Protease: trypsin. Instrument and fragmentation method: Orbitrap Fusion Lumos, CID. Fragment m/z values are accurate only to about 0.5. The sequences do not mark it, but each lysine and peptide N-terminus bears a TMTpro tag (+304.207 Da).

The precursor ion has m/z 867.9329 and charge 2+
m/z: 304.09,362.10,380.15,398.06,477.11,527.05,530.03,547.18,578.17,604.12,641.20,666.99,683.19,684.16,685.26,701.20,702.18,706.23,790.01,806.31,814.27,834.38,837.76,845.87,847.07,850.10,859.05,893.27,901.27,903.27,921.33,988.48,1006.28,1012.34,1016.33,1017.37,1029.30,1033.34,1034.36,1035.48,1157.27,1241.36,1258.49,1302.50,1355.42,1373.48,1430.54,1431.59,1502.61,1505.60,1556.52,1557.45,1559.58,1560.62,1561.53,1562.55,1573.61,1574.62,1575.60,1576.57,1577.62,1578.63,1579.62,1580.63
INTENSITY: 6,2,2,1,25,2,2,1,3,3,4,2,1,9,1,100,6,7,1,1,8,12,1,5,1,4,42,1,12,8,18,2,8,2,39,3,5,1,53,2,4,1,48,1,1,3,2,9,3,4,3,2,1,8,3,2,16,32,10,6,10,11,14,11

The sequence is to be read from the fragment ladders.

The precursor m/z of 867.9329 at charge 2+ translates to a neutral mass of 1733.851 Da.

The y series is read from the C-terminus and starts from water plus a proton (19.018):
y2 304.09: +285.07 = a gap consistent with E + R, or V + W
y4 547.18: +243.09 = a gap consistent with D + Q, or E + N, or G + W, or R + S
y5 604.12: +56.94 = G
y6 701.20: +97.08 = P
y7 814.27: +113.07 = L/I
y8 901.27: +87.00 = S
y9 1029.30: +128.03 = Q
y11 1258.49: +229.19 = a gap consistent with D + N, or Q + T
y12 1373.48: +114.99 = D
From: last y ion; to: whole peptide (MH+); difference: 361.38 = G with the terminal +304.21

We read the b series from the N-terminus, starting from a proton (1.007):
b1 362.10: +361.09 = G with the terminal +304.21
b2 477.11: +115.01 = D
b3 578.17: +101.06 = T
b4 706.23: +128.06 = Q
b5 834.38: +128.15 = Q
b6 921.33: +86.95 = S
b7 1034.36: +113.03 = L/I
b ion 1302.50: +268.14 = a gap consistent with H + M
b ion 1431.59: +129.09 = E
b ion 1560.62: +129.03 = E
The whole peptide (MH+ - H2O) lies 156.23 above the last b ion, matching R

Given the precursor mass, the b ion at 1302.50 and the y ion at 547.18 break bonds that are 113.81 apart: N

Result: GDTQQSIPGNEER, 1733.850 Da (calculated). The masses do not tell L from I, so that choice is not read from the ladders.

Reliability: firm
Identified fragments: 304.09 (y2); 362.10 (b1); 477.11 (b2); 547.18 (y4); 578.17 (b3); 604.12 (y5); 683.19 (y6-H2O); 684.16 (y6-NH3); 685.26 (y6-NH3 isotope); 701.20 (y6); 702.18 (y6 isotope); 706.23 (b4); 814.27 (y7); 834.38 (b5); 859.05 (precursor-H2O^2+); 901.27 (y8); 903.27 (b6-H2O); 921.33 (b6); 1016.33 (b7-H2O); 1029.30 (y9); 1034.36 (b7); 1035.48 (b7 isotope); 1258.49 (y11); 1302.50 (b10); 1373.48 (y12); 1431.59 (b11); 1560.62 (b12); 1561.53 (b12 isotope)